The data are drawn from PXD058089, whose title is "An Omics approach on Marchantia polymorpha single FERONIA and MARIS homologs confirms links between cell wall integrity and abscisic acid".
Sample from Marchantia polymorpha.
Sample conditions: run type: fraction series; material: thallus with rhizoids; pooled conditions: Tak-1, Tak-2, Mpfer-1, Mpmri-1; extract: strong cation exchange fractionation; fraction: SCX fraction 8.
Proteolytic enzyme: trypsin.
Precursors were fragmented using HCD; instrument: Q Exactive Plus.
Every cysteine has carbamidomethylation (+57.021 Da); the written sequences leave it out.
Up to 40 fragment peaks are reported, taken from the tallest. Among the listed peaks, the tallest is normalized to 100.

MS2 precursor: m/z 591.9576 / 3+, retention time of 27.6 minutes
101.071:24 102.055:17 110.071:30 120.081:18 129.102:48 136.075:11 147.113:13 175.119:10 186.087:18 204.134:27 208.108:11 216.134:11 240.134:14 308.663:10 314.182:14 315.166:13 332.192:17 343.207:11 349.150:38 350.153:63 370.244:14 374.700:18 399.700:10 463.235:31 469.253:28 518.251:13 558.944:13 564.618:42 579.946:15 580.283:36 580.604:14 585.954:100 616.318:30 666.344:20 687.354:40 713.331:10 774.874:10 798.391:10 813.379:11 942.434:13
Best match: QPSKLEM(+15.99)EQAFHQGK
Estimated confidence: 99%
Modifications: oxidation on M7 | Error: -0.3 ppm | Share of listed intensity explained: 60% | Backbone bonds with an ion: 7 of 14 | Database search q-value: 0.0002 | Residues the ladder does not order: Q1-P2, S3-Q9
Peak labels: 147.11 [y1]; 204.13 [y2]; 332.19 [y3]; 469.25 [y4]; 616.32 [y5]; 308.66 [y5^2]; 687.35 [y6]; 774.87 [y13^2]; 129.10 [y1-H2O]; 314.18 [y3-H2O]; 315.17 [y3-NH3]; 798.39 [y7-NH3]; 399.70 [y7-NH3^2]; 208.11 [b2-H2O]; 666.34 [b6-NH3]; 813.38 [b7-NH3]; 713.33 [b12-NH3^2]; 101.07 [a1]; 585.95 [precursor-H2O^3]; 186.09 [internal QG]; 216.13 [internal SK]; 102.06 [Imm-E]; 110.07 [Imm-H]; 120.08 [Imm-F]